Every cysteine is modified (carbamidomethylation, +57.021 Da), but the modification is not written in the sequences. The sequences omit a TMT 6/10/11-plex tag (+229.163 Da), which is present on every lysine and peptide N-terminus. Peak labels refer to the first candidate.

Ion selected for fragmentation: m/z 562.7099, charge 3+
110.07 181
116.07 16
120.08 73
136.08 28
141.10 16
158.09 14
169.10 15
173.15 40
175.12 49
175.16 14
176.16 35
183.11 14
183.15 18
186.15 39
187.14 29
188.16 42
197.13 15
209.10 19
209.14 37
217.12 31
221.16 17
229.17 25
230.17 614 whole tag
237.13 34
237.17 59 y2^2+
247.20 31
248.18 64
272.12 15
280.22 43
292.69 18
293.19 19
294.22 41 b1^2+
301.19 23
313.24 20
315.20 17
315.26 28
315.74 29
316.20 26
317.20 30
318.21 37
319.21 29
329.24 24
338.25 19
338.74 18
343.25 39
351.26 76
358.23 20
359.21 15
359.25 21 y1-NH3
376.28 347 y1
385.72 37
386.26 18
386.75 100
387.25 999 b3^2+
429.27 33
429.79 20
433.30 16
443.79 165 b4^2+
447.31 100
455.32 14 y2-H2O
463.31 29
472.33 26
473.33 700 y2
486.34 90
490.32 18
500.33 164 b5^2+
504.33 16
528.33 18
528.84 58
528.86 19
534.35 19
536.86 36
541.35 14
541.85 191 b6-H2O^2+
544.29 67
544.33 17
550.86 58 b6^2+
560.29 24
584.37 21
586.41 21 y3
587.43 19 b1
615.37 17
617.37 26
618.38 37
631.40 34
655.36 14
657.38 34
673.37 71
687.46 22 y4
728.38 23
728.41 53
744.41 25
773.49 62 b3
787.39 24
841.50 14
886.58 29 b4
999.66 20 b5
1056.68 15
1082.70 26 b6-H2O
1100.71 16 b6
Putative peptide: KADLLTIPK
Probability correct: 99%
Mods: only the fixed ones
Chemical formula: C70[13C]12H143N14[15N]3O19
Calculated mass: 1685.1060 Da
Mass error: +1.1 ppm
Measured neutral mass: 1685.108 Da

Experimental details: Sample species: Emiliania huxleyi. Digestion of the proteins employed trypsin. Fragment spectra were generated by HCD and measured on Q Exactive HF.